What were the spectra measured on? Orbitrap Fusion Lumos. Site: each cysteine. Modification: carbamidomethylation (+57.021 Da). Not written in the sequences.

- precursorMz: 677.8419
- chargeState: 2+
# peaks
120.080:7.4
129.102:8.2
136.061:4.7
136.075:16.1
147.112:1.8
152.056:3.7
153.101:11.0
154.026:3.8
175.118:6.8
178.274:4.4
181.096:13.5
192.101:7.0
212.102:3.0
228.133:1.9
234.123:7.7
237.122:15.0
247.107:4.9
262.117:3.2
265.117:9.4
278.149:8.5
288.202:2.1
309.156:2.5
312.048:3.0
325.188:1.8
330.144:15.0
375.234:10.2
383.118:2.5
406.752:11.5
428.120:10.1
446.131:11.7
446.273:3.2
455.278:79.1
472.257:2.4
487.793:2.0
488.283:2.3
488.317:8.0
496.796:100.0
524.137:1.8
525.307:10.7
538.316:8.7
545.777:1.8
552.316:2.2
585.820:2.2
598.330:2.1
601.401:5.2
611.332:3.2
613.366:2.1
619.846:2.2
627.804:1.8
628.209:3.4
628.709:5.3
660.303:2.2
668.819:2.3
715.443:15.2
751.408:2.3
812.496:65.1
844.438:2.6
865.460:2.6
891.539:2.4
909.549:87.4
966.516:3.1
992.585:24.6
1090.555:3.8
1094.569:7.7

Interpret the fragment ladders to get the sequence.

The precursor's neutral mass is 1353.669 Da, given m/z 677.8419 and charge 2+.

Reading from the C-terminal end, the y series starts at water plus a proton (19.018):
y1 175.118: +156.100 = R
y2 288.202: +113.084 = L/I
y3 375.234: +87.032 = S
y4 488.317: +113.083 = L/I
y5 601.401: +113.084 = L/I
y6 715.443: +114.042 = N
y7 812.496: +97.053 = P
y8 909.549: +97.053 = P
y9 1090.555: +181.006 = T(+79.97)
Last y ion to MH+: 264.12 = perhaps T + Y (order unknown)

For the b series, read from the N-terminus and start from a proton (1.007):
b2 265.117: +264.110 = perhaps T + Y (order unknown)
b3 446.131: +181.014 = T(+79.97)

Combined: (264.110 Da)T[Phospho]PPNLLSLR. These steps give only the mass of each gap. L stands for leucine or isoleucine, which have the same mass.

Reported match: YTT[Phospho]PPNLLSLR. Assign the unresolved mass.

264.110: YT, 264.111 by calculation
Total: 1353.669 Da calculated, 1353.669 Da from the precursor.

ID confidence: firm
Assignments: y1 at 175.118, y2 at 288.202, y3 at 375.234, y4 at 488.317, y5 at 601.401, y6 at 715.443, y7 at 812.496, y7^2+ at 406.752, y8 at 909.549, y8^2+ at 455.278, y9 at 1090.555, b2 at 265.117, b3 at 446.131, y8-H2O at 891.539, y8-H2O^2+ at 446.273, y9-H3PO4 at 992.585, y9-H3PO4^2+ at 496.796, b2-H2O at 247.107, b3-H2O at 428.120, a2 at 237.122, PN internal at 212.102, NL internal at 228.133, PPN internal at 309.156, PNL internal at 325.188, PNLLS internal at 525.307, imm. Y at 136.075